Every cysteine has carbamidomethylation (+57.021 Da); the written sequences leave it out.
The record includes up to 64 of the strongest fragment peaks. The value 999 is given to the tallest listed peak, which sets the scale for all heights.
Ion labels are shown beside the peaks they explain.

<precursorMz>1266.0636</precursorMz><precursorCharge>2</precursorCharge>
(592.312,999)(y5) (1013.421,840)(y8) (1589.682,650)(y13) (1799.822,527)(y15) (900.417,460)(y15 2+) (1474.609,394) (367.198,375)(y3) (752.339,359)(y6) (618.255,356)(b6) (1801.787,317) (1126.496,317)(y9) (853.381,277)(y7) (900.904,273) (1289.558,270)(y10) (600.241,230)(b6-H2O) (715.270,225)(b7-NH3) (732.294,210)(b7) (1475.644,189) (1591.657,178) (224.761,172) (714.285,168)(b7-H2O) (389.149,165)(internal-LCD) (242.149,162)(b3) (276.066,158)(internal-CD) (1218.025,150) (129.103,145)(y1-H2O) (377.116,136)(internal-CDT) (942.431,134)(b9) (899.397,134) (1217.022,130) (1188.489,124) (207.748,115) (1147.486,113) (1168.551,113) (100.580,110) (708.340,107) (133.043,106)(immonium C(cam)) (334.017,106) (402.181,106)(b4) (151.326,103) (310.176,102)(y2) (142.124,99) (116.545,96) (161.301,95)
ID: GALCDTNPLN(deam)GQYICTCPQGYK
Match confidence: 0.55
Next best: GALCDTNPLNGQ(deam)YICTCPQGYK, 0.40
These differ only in where the modification sits.
Source protein: Neurogenic locus notch homolog protein 2 (NOTCH2, Q04721); Location: 387-408; Organism: Homo sapiens

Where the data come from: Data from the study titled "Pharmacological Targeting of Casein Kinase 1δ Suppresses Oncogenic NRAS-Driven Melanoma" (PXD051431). The sample originates from Homo sapiens. Sample details: strain: SK-MEL-103; material: cells; treatment: bait: empty vector (FLAG-S); extract: tandem affinity purification (anti-FLAG then S-protein). Proteolysis: trypsin. The spectra come from Q Exactive, and fragmentation was by HCD.